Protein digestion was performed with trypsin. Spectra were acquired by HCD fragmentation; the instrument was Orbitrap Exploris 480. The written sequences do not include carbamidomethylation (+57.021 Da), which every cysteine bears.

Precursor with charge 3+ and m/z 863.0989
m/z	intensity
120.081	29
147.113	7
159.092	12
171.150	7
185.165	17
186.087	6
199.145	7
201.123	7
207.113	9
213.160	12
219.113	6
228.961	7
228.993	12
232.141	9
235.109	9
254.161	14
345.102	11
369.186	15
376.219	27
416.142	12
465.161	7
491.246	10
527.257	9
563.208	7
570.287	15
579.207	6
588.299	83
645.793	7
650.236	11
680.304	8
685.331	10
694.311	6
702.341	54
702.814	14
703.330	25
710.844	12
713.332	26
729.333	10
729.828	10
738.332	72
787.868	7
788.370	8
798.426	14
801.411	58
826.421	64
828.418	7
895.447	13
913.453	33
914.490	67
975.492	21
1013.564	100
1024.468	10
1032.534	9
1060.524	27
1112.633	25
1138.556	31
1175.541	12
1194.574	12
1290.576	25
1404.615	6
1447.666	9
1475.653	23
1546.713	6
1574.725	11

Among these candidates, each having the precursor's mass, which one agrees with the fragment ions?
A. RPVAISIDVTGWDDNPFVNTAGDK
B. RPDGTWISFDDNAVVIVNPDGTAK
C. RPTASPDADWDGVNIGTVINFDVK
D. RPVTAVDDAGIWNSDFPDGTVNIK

Which one? B, RPDGTWISFDDNAVVIVNPDGTAK.

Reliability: 99%
Explained peaks: 120.081 = imm(F) | 147.113 = y(1) | 159.092 = imm(W) | 171.150 = int VV-CO | 185.165 = int VI-CO | 186.087 = int NA | 199.145 = int VV | 201.123 = y(2)-NH3 | 207.113 = int SF-CO | 213.160 = int VI | 235.109 = int SF | 254.161 = b(2) | 345.102 = int DDN | 369.186 = b(3) | 376.219 = y(4) | 416.142 = int DDNA | 465.161 = int SFDD | 491.246 = y(5) | 527.257 = b(5) | 570.287 = y(6)-H2O | 588.299 = y(6) | 645.793 = b(11)^2 | 702.341 = y(7) | 702.814 = b(12)^2 | 713.332 = b(6) | 729.333 = b(13)-H2O^2 | 729.828 = b(13)-H2O^2 iso1 | 738.332 = b(13)^2 | 787.868 = b(14)^2 | 788.370 = b(14)^2 iso1 | 798.426 = a(7) | 801.411 = y(8) | 826.421 = b(7) | 895.447 = b(8)-H2O | 913.453 = b(8) | 914.490 = y(9) | 1013.564 = y(10) | 1060.524 = b(9) | 1112.633 = y(11) | 1175.541 = b(10) | 1290.576 = b(11) | 1404.615 = b(12) | 1447.666 = a(13) | 1475.653 = b(13) | 1574.725 = b(14)